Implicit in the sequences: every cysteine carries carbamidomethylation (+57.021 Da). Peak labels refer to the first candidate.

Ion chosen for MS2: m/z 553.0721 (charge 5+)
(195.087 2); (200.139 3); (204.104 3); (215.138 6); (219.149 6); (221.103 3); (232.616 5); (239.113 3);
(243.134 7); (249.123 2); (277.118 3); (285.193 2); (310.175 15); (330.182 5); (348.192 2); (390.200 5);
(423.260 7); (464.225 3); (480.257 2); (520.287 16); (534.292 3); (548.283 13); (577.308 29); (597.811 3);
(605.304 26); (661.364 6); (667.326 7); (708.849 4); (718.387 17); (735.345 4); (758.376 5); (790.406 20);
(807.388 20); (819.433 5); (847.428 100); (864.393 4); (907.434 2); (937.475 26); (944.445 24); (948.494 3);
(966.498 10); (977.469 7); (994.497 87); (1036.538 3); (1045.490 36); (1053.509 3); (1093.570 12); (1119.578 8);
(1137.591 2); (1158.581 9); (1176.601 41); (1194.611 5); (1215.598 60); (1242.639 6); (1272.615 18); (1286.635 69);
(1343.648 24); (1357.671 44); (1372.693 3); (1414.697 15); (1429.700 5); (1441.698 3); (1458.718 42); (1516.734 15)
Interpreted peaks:
- y2, 390.200
- y17^2, 994.497
- b10, 944.445
- y12-H2O, 1458.718
- y13-NH3, 1516.734
- y13-H2O^2, 758.376
- b10-NH3^2, 464.225
Top hit: DSAKDSGIIGHFGLGFYSAFMVAEK[GG]
Estimated confidence: tentative, 40%
Next best: nothing close

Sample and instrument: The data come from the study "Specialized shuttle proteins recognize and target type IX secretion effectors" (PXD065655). The sample derives from Flavobacterium johnsoniae. Sample conditions: strain: CJ1827 (streptomycin-resistant derivative of ATCC 17061); material: cell lysate; medium: Casitone Yeast Extract (CYE); extract: anti-GFP co-immunoprecipitation after DSSO cross-linking. Proteins were proteolysed with trypsin. Run on Q Exactive Plus. These are deconvoluted peaks, so an ion of higher charge, the precursor included, can appear at its 1+ m/z.